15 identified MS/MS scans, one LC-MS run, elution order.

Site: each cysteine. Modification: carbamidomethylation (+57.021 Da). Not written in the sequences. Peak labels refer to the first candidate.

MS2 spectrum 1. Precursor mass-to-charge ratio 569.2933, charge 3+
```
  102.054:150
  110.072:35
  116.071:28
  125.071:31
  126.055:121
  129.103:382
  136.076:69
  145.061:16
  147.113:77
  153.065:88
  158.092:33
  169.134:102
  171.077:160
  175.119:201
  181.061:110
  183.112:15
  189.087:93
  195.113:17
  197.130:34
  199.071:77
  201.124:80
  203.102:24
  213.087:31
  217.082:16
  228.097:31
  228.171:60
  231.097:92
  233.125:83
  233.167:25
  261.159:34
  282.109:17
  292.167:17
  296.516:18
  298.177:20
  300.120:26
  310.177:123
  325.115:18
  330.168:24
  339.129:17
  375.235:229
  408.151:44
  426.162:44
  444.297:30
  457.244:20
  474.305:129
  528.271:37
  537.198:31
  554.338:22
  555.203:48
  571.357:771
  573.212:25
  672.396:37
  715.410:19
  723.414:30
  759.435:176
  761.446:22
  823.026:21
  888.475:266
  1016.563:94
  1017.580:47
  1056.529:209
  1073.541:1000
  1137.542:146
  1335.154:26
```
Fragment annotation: y1 (175.119), y3 (375.235), y4 (474.305), y5 (571.357), y6 (672.396), y7 (759.435), y8 (888.475), y9 (1016.563), b2 (217.082), y1-17 (158.092), b2-18 (199.071), b6-18 (573.212), a1 (102.054), a2 (189.087), internal TPV (298.177), internal TEV (330.168)
Hits:
1) ESGSTEVKESTPVTVR, probability 0.99
Modifications: none; Chemical formula: C70H120N20O29; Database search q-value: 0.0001

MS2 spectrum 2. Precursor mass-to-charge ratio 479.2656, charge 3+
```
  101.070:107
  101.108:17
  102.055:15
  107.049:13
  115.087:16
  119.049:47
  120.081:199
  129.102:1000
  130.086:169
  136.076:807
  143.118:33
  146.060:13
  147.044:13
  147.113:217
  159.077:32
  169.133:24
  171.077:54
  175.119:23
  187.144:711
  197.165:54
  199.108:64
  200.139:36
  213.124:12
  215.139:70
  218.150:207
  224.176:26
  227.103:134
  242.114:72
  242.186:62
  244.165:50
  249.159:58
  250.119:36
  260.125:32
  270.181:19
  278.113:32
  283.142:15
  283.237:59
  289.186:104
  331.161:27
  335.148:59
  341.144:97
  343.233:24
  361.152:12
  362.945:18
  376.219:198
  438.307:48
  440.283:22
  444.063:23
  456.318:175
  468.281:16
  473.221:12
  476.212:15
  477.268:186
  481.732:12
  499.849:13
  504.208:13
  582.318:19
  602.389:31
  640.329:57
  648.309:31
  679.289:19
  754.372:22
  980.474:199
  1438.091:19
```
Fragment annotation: y1 (147.113), y2 (218.150), y3 (289.186), y4 (376.219), y5 (477.268), y6 (640.329), y7 (754.372), y9 (980.474), b2 (215.139), b3 (343.233), b4 (456.318), y1-18 (129.102), y1-17 (130.086), y2-18 (200.139), y9-18^2 (481.732), b4-18 (438.307), a2 (187.144), internal SA (159.077), internal PE-28 (199.108), internal PE (227.103), internal TSA-18 (242.114), internal IK (242.186), internal NY-28 (250.119), internal TSA (260.125), internal NY (278.113), internal TSAA (331.161), internal PEN (341.144), internal KIPE (468.281), internal PENY (504.208), imm K (101.108), imm E (102.055), imm Y (136.076)
Hits:
1) TIKIPENYTSAAK, probability 0.99
Modifications: none; Chemical formula: C64H106N16O21; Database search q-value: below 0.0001

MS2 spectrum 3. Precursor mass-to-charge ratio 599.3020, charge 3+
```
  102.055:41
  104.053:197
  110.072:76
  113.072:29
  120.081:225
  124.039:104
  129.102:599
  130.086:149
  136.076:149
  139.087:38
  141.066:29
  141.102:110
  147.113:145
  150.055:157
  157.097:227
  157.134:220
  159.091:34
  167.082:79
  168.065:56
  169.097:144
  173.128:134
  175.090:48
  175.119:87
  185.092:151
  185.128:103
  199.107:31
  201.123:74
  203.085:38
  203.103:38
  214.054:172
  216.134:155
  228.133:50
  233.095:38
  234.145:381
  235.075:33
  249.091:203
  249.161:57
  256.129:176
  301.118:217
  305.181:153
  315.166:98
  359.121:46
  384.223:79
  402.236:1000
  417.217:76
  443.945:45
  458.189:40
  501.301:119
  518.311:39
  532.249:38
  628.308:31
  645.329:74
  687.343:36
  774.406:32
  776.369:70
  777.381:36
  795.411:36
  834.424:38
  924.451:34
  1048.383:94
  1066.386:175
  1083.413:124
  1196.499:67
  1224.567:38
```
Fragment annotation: y1 (147.113), y2 (234.145), y3 (305.181), y4 (402.236), y5 (501.301), y14^2 (774.406), b2 (249.091), y1-18 (129.102), y1-17 (130.086), y2-18 (216.134), y4-18 (384.223), b2-64 (185.092), internal PAS (256.129), internal SLN (315.166), internal DEN (359.121), internal DENV (458.189), imm E (102.055), imm M (104.053), imm F (120.081)
Hits:
1) TM(ox)SLNFKDENVVPASK, probability 0.90
Modifications: oxidation on M2; Chemical formula: C77H126N20O27S; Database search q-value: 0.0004; Protein match: FMN-binding protein (FUT82_10680, A0A0B7GSV5)

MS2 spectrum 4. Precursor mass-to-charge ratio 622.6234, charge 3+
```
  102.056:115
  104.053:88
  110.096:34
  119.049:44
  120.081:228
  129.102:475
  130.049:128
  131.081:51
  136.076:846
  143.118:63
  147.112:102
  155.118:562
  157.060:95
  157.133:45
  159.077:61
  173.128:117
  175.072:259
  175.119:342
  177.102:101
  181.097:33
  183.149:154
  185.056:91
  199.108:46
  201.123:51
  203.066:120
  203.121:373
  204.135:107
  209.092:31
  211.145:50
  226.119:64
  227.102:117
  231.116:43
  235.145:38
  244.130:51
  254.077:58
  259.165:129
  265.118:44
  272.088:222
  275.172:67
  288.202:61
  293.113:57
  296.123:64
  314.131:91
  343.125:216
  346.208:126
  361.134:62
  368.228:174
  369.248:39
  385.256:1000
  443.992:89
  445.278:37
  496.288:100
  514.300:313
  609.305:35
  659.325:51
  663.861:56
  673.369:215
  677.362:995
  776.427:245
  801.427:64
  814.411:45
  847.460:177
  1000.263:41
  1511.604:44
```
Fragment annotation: y1 (147.112), y2 (204.135), y3 (275.172), y4 (346.208), y5 (445.278), y7 (673.369), b2 (231.116), y1-18 (129.102), a2 (203.121), imm M (104.053), imm F (120.081)
Hits:
1) VMGFDNGDDNKPMVAAGK, probability 0.90
Modifications: none; Chemical formula: C78H124N22O27S2; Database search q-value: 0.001
Probably mixed in: DSSALDKKDEKPESIAVYEPIR, charge 4, m/z 623.32; its peaks: y1 (175.119), b2 (203.066), y2 (288.202), b4 (361.134), y3 (385.256), y4 (514.300), y5 (677.362), y6 (776.427)

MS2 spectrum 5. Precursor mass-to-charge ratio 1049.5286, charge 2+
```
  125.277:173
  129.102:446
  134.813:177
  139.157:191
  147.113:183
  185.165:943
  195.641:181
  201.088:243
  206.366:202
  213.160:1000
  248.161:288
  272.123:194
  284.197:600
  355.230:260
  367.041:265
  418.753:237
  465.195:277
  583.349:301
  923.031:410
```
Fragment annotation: y1 (147.113), y2 (248.161), b2 (213.160), b3 (284.197), y1-18 (129.102), a2 (185.165), internal AE (201.088), internal AAE (272.123)
Hits:
1) IVAAESYAGGDKDFNAQLTK, probability 0.90
Modifications: none; Chemical formula: C92H144N24O32; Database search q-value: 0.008

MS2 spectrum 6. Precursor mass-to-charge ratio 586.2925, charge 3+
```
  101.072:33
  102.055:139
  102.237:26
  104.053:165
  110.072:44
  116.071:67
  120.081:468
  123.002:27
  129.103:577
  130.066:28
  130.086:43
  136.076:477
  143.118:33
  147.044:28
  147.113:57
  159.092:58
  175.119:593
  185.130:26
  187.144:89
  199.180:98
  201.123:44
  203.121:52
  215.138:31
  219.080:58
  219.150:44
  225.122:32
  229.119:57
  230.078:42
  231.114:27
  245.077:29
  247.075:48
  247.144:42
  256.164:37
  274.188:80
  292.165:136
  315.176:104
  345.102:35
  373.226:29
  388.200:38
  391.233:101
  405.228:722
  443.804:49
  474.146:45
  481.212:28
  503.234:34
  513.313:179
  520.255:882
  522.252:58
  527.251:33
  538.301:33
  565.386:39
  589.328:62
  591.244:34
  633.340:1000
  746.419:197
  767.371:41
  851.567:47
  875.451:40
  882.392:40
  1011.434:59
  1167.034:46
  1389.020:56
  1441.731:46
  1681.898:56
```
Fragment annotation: y1 (175.119), y2 (274.188), y3 (405.228), y3^2 (203.121), y4 (520.255), y5 (633.340), y6 (746.419), y7 (875.451), b2 (292.165), b3 (391.233), b4 (538.301), b6 (767.371), b7 (882.392), b8 (1011.434), y3-17 (388.200), y4-17 (503.234), b3-18 (373.226), internal LD-28 (201.123), internal DM-28 (219.080), internal VF-28 (219.150), internal LD (229.119), internal ND (230.078), internal MV (231.114), internal DE (245.077), internal DM (247.075), internal VF (247.144), internal NDD (345.102), internal NDDE (474.146), imm E (102.055), imm M (104.053), imm F (120.081), imm Y (136.076)
Hits:
1) YKVFNDDEILDMVR, probability 0.99
Modifications: none; Chemical formula: C78H121N19O25S; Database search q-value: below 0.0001

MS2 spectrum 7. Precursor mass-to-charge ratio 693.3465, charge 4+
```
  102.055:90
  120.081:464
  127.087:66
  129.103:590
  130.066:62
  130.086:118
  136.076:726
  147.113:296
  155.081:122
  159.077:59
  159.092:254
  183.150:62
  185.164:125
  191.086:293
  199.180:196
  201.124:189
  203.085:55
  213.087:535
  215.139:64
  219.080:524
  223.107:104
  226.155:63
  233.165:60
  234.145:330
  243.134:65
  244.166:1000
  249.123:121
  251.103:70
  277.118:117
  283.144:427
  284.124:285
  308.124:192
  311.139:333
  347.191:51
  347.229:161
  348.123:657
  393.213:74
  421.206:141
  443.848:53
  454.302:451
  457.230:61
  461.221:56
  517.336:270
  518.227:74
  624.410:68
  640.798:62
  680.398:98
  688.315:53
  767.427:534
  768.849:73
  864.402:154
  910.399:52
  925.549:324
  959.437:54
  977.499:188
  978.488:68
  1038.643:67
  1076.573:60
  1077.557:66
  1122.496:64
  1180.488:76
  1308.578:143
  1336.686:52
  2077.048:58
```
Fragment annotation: y1 (147.113), y2 (234.145), y3 (347.229), y5 (517.336), y6 (680.398), y7 (767.427), b6 (688.315), b8 (959.437), b9 (1122.496), b10 (1308.578), b12^2 (768.849), b15^2 (910.399), y1-18 (129.103), y1-17 (130.086), a2 (201.124), internal DAP (284.124), internal SYG (308.124), internal LSYG (421.206), imm E (102.055), imm Y (136.076), imm W (159.092)
Hits:
1) VEKDTDRDYWLDAPDALSYGLISK, probability 0.99
Modifications: none; Chemical formula: C124H188N30O42; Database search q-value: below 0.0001; Protein match: ATP-dependent Clp protease proteolytic subunit (clpP, A0A0B7GZ26)
Probably mixed in: M(ox)AEIGIMGIPIPK, charge 2, m/z 693.38; its peaks: b2 (219.080), y2 (244.166), b3 (348.123), y4 (454.302), b5 (518.227), y6 (624.410), y9 (925.549)

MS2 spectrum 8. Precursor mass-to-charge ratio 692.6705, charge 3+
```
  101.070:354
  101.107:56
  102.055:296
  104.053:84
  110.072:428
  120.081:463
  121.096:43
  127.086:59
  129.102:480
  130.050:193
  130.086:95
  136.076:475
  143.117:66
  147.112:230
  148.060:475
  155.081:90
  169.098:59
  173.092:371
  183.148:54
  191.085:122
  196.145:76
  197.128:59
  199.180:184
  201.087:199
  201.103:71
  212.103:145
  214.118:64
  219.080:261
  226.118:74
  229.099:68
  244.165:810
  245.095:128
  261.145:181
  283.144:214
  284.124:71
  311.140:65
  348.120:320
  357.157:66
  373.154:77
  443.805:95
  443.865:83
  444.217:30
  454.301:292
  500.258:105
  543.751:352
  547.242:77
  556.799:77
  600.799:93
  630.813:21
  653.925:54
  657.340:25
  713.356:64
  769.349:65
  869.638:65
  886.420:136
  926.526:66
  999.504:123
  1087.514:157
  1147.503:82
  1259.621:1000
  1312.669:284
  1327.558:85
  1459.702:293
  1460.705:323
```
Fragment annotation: y1 (148.060), y2 (261.145), b2 (201.087), b9^2 (543.751), b11 (1312.669), b12 (1459.702), y1-18 (130.050), a2 (173.092), internal PMQ (357.157), imm Q (101.070), imm K (101.107), imm E (102.055), imm M (104.053), imm H (110.072), imm F (120.081), b12 iso1 (1460.705)
Hits:
1) AEPNKDFFHIIM(ox)PMQIE, probability 0.85
2) none of these, probability 0.15
Modifications: oxidation on M12; Chemical formula: C94H142N22O27S2; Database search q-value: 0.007; Protein match: Beta sliding clamp (dnaN, A0A0B7GV75)

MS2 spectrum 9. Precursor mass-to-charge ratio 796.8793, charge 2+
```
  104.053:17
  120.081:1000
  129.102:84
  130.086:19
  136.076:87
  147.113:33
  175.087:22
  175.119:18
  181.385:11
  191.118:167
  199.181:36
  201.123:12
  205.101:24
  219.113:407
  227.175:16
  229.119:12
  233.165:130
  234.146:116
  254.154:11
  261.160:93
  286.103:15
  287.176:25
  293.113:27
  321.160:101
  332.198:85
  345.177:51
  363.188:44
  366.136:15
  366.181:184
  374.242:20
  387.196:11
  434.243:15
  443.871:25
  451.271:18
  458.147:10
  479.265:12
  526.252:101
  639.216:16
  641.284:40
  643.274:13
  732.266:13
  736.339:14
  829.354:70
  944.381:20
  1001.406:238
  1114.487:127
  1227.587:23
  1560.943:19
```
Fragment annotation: y1 (147.113), y2 (234.146), y3 (363.188), y4 (526.252), y5 (641.284), y7 (829.354), y8 (944.381), y9 (1001.406), y10 (1114.487), y11 (1227.587), b2 (219.113), b3 (366.181), b4 (479.265), y1-18 (129.102), y1-17 (130.086), y3-18 (345.177), a2 (191.118), a4 (451.271), internal LL-28 (199.181), internal LL (227.175), internal FL-28 (233.165), internal FL (261.160), internal YE (293.113), internal AFL (332.198), internal FLL (374.242), imm F (120.081), imm Y (136.076)
Hits:
1) FAFLLGDTSDYESK, probability 0.99
Modifications: none; Chemical formula: C73H105N15O25; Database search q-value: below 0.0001; Protein match: SpoIIE family protein phosphatase (FUT82_11445, A0A0B7GXX5)

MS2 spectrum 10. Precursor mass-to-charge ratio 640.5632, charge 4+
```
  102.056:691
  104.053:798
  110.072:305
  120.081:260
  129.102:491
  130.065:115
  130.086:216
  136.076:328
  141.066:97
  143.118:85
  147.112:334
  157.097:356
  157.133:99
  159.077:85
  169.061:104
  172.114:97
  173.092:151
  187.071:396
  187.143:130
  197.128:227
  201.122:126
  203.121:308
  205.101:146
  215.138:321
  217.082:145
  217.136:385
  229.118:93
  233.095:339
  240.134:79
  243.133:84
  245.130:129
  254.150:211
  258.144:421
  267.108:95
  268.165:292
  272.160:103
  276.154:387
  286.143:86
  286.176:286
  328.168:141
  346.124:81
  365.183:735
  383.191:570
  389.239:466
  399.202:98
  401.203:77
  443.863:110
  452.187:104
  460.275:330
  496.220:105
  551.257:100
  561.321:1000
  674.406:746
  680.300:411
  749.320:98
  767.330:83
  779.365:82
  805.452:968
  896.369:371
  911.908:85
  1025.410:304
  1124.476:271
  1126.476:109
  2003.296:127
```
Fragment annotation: y1 (147.112), y2 (276.154), y3 (389.239), y4 (460.275), y5 (561.321), y6 (674.406), y7 (805.452), b2 (187.071), b4 (401.203), y1-18 (129.102), y1-17 (130.086), y2-18 (258.144), b2-18 (169.061), b4-18 (383.191), a1 (102.056), a2 (159.077), a3 (272.160), internal TA (173.092), internal IT-28 (187.143), internal IT-18 (197.128), internal VE-28 (201.122), internal TM-28 (205.101), internal IT (215.138), internal SE (217.082), internal ML-28 (217.136), internal VE (229.118), internal TM (233.095), internal LE (243.133), internal ML (245.130), internal HE (267.108), internal LTA-18 (268.165), internal LTA (286.176), internal SEE (346.124), imm M (104.053), imm H (110.072)
Hits:
1) EGITMVEGGAHEVSEEVMLTALEK, probability 0.90
Modifications: none; Chemical formula: C108H179N27O40S2; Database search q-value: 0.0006; Protein match: Polyribonucleotide nucleotidyltransferase (pnp, A0A0B7H0R7)

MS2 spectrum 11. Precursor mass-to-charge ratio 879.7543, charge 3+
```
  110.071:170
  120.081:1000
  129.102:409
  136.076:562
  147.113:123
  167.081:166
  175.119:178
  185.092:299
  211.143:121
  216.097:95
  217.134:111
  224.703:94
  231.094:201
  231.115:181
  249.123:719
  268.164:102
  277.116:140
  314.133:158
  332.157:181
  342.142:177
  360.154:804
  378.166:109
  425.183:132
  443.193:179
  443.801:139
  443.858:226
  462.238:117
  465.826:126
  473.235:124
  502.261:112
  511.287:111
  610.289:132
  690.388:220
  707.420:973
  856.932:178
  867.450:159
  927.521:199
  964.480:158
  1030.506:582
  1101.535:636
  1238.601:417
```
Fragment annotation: y1 (175.119), y6 (707.420), y7 (867.450), y8 (1030.506), y9 (1101.535), y10 (1238.601), b2 (277.116), b3 (378.166), y6-17 (690.388), b3-18 (360.154), a2 (249.123), internal PL (211.143), internal PFDL (473.235), imm H (110.071), imm F (120.081), imm Y (136.076)
Hits:
1) EFTTEFTAPFDLHAYCPPPLQR, probability 0.90
Modifications: only the fixed ones; Chemical formula: C122H173N29O35S; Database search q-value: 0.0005

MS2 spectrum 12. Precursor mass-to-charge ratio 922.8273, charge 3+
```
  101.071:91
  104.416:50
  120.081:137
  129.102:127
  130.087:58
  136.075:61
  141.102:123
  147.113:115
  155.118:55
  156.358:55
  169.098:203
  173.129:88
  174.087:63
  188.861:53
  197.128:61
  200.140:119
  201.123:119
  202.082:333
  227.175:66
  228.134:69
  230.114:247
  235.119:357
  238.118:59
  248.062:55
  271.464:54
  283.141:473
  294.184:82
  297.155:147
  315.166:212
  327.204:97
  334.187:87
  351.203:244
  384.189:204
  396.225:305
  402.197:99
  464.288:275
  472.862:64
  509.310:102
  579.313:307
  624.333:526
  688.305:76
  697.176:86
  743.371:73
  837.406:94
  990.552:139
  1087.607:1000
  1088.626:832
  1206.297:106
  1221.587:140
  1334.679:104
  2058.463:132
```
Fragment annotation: y1 (147.113), y2 (294.184), y3 (351.203), y4 (464.288), y5 (579.313), y9 (990.552), y10 (1087.607), b2 (202.082), b3 (315.166), b4 (402.197), y1-18 (129.102), y1-17 (130.087), b3-18 (297.155), b4-18 (384.189), b12-17 (1221.587), a2 (174.087), internal PA-28 (141.102), internal PA (169.098), internal SL-28 (173.129), internal VP (197.128), internal QV-28 (200.140), internal SL (201.123), internal LL (227.175), internal QV (228.134), internal TQ (230.114), internal PH (235.119), internal PAN (283.141), internal PHV (334.187), internal QVPA (396.225), internal PANLL (509.310), internal PANLLD (624.333), imm Q (101.071), imm F (120.081)
Hits:
1) NSLSIPHVSESSLTQVPANLLDIGFK, probability 0.90
Modifications: none; Chemical formula: C123H200N32O40; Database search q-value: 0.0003; Protein match: Lipoprotein (FUT82_00660, A0AAE6IR85)

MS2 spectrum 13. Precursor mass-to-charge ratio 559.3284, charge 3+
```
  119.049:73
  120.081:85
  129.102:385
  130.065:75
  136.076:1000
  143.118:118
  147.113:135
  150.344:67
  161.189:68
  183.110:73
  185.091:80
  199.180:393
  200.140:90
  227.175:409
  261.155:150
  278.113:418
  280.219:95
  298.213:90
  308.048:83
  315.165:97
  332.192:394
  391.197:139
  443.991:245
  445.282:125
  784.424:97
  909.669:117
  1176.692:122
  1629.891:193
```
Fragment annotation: y1 (147.113), y2 (261.155), y3 (332.192), y4 (445.282), b2 (227.175), b3 (298.213), y1-18 (129.102), y3-17 (315.165), a2 (199.180), internal YN (278.113), internal LYN (391.197), imm Y (136.076)
Hits:
1) ILAVETTLYNLIANK, probability 0.90
Modifications: none; Chemical formula: C77H130N18O23; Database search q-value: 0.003; Protein match: PASTA domain-containing protein (FUT82_09325, A0A0B7GWH7)

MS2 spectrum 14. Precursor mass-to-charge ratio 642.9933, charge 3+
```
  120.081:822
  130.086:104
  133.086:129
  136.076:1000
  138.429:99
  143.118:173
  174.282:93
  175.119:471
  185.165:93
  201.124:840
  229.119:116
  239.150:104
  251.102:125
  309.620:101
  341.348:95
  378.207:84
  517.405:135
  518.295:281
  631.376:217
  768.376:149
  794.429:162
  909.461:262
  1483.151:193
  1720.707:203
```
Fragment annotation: y1 (175.119), y4 (518.295), y5 (631.376), y6 (794.429), y7 (909.461), b2 (229.119), a2 (201.124), imm F (120.081), imm Y (136.076)
Hits:
1) LDFMQNVGLDYLTLER, probability 0.90
Modifications: none; Chemical formula: C86H135N21O27S; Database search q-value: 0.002; Protein match: UvrABC system protein A (uvrA, A0A0B7GW84)

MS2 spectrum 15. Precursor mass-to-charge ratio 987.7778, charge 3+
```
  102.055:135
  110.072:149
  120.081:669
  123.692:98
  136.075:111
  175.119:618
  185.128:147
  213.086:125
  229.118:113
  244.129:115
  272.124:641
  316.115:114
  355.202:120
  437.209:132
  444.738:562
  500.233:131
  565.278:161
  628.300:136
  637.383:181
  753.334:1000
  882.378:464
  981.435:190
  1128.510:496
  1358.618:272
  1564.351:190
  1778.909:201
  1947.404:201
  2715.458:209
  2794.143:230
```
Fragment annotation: y1 (175.119), y3 (437.209), y4 (565.278), y6 (753.334), y7 (882.378), y8 (981.435), y9 (1128.510), y11 (1358.618), b3 (272.124), b5 (500.233), a3 (244.129), internal ID (229.118), internal DEA (316.115), imm E (102.055), imm F (120.081)
Hits:
1) DGVIDVDEAQTMETVTEFVEGMQFDR, probability 0.90
Modifications: none; Chemical formula: C125H193N31O48S2; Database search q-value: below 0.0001; Protein match: Chaperonin GroEL (groL, A0A0B7GQ81)

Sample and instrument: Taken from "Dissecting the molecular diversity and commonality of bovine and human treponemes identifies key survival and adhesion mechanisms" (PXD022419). Conditions of this sample: material: cell pellet. Digestion of the proteins employed trypsin. Run on Q Exactive.